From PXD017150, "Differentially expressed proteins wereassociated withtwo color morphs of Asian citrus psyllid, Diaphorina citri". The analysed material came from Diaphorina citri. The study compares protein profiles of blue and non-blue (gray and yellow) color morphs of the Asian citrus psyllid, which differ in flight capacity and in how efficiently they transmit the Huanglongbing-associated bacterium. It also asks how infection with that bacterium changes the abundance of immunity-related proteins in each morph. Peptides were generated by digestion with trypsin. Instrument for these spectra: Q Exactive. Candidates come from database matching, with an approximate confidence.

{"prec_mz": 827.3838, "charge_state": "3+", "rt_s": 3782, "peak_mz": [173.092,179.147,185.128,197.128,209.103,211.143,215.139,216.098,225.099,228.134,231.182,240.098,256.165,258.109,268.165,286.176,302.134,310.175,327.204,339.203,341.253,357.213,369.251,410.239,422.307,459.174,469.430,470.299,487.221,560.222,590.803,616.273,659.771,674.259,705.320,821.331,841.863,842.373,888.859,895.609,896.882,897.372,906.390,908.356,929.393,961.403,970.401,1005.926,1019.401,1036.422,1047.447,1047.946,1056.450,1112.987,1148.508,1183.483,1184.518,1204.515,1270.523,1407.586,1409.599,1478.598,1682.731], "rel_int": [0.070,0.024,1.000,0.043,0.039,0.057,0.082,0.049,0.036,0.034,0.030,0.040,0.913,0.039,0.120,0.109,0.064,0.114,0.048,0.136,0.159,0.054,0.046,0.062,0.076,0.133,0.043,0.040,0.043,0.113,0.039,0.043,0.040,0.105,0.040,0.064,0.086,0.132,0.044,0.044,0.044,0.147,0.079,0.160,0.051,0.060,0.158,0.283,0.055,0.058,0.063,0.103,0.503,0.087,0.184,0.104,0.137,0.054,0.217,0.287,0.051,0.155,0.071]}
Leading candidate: LAAITAEQGFAHSFQSFNTC(mmts)YK
ID confidence: 0.99
Runners-up: none
Chemical formula: C111H162N28O33S2; Precursor error: -0.2 ppm; Share of listed intensity explained: 83%; Bond coverage: 17 of 21; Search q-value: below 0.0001
Annotated peaks:
- 173.092: int. TA
- 185.128: b2
- 197.128: int. IT-H2O
- 209.103: int. AH
- 215.139: int. IT
- 216.098: int. QS
- 225.099: int. HS
- 240.098: int. EQ-H2O
- 256.165: b3
- 258.109: int. EQ
- 268.165: int. AIT-H2O
- 286.176: int. AIT
- 302.134: int. TAE
- 310.175: y2
- 341.253: a4
- 357.213: int. AAIT
- 369.251: b4
- 459.174: y3
- 470.299: b5
- 560.222: y4
- 674.259: y5
- 821.331: y6
- 841.863: y14++
- 896.882: y15-H2O++
- 897.372: y15-NH3++
- 908.356: y7
- 961.403: y16-H2O++
- 970.401: y16++
- 1005.926: y17++
- 1019.401: y8-NH3
- 1036.422: y8
- 1047.447: y18-H2O++
- 1047.946: y18-NH3++
- 1056.450: y18++
- 1112.987: y19++
- 1148.508: y20++
- 1183.483: y9
- 1270.523: y10
- 1407.586: y11
- 1478.598: y12
- 1682.731: y14